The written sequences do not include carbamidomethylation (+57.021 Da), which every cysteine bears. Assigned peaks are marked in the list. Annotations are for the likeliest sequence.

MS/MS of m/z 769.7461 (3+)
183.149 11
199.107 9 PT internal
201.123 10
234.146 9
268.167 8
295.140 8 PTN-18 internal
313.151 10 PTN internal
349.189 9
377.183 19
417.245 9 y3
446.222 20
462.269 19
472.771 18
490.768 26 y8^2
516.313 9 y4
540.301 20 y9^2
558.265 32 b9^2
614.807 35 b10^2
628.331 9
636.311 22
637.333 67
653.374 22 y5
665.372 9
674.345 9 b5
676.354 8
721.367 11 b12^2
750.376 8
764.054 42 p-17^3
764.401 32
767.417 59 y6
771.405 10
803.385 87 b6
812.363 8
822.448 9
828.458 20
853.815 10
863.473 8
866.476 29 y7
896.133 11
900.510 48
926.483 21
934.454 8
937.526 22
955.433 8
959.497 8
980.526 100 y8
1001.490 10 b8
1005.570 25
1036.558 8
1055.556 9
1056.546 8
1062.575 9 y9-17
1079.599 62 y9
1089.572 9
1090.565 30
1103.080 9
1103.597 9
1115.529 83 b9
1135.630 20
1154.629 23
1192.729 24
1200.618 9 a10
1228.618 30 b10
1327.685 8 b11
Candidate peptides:
1. RPFCIEPTNIVNVNHVIQ(deam)R, 0.99
Calculated monoisotopic mass: 2306.1954 Da | Precursor mass error: +9.1 ppm | Matched intensity: 53% | Bond coverage: 11 of 18 | Protein match: Neutral amino acid transporter 9 (SLC38A9, Q8NBW4) | Observed mass: 2306.216 Da | Stretches of unproven order: R1-I5, P7-T8, I17-R19

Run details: Sample from Homo sapiens. Recorded for this sample: run type: fraction series; material: cell lysate tryptic digest; method: 2D SCX-RP UHPLC-MS/MS, long gradients; fraction: SCX 500 mM salt step. Proteins were digested with trypsin. The fragmentation method was HCD.